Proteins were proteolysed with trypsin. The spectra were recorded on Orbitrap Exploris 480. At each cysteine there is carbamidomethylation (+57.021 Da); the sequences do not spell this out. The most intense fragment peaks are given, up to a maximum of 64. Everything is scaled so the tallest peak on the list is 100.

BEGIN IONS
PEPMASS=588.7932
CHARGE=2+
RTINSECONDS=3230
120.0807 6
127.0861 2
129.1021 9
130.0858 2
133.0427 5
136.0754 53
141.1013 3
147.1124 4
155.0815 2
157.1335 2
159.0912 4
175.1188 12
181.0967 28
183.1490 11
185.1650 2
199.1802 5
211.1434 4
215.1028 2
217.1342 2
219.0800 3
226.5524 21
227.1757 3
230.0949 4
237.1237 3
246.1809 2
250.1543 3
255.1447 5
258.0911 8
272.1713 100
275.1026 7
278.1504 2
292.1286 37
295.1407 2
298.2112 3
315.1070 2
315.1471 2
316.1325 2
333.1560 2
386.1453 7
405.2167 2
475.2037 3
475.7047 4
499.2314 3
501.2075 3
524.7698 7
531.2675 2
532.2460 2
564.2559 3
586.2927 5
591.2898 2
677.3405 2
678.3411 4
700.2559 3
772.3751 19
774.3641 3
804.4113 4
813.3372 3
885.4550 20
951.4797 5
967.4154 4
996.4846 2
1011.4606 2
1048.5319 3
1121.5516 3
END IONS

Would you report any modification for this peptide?
None to report.

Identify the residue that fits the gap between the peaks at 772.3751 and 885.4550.
Peak-to-peak difference 113.0799; matches leucine or isoleucine (L/I), residue mass 113.0841.

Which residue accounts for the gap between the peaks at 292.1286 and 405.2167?
Between the peaks lies a gap of 113.0881, matching leucine or isoleucine (L/I), for which the residue mass is 113.0841.

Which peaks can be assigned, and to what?
y1 at 175.12; y2 at 272.17; y5 at 586.29; y6 at 772.38; y7 at 885.46; b2 at 292.13; b3 at 405.22; b4 at 591.29; y2-NH3 at 255.14; y8-NH3 at 996.48; b2-NH3 at 275.10; int WQ at 315.15; int WQAD at 501.21; imm. Y at 136.08; imm. W at 159.09

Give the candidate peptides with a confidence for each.
YQIWQADPR (confidence 0.98)

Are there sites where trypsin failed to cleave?
No missed sites.

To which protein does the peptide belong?
Maltose-binding periplasmic protein (Ferpe_0984, H9UC51), residues 312 to 320.

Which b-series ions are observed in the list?
b2, b3 and b4.